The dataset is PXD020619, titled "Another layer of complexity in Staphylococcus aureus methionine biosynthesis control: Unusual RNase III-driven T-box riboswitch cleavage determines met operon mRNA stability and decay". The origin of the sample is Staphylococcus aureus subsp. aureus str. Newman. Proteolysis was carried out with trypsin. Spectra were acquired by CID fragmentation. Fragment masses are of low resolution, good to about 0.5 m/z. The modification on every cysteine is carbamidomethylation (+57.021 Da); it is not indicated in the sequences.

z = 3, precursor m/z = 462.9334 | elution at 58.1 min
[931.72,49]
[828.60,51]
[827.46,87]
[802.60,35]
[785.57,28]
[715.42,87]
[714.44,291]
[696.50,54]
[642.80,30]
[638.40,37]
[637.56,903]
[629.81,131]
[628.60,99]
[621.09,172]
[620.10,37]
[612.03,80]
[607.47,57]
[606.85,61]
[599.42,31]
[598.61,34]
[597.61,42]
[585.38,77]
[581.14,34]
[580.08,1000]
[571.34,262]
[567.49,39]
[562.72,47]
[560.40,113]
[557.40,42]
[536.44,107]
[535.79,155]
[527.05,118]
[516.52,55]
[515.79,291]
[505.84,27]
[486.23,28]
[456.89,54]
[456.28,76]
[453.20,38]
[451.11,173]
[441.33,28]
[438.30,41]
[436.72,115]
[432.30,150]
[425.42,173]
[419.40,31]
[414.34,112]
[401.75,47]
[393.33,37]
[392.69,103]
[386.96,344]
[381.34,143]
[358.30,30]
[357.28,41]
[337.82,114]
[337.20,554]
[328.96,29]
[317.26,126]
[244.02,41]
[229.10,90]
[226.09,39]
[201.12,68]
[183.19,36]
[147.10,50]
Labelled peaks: y_1 at 147.10, y_3 at 317.26, y_4 at 432.30, y_5 at 560.40, y_6²⁺ at 337.20, y_7 at 802.60, y_7²⁺ at 401.75, y_9²⁺ at 515.79, y_10²⁺ at 580.08, y_10³⁺ at 386.96, y_11²⁺ at 637.56, y_11³⁺ at 425.42, b_2 at 229.10, b_3 at 357.28, b_4 at 456.28, b_5 at 585.38, b_6 at 714.44, b_7 at 827.46, b_9²⁺ at 535.79, b_11²⁺ at 621.09, y_11-H2O²⁺ at 628.60, b_4-H2O at 438.30, b_9-H2O²⁺ at 527.05, b_11-H2O²⁺ at 612.03, a_2 at 201.12, a_5 at 557.40, b_6 M+1 at 715.42, b_7 M+1 at 828.60
ID: LDKVEELKDAVK
Est. probability: 0.99
Not ruled out: n/a
Mods: none
Formula: C61H107N15O21
Theoretical neutral mass: 1385.7766 Da
Explained intensity: 70%
Bond coverage: 10 of 11
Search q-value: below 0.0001
From protein: S-adenosylmethionine synthase (metK, A6QHX0)
Species: Staphylococcus aureus
Observed mass: 1385.778 Da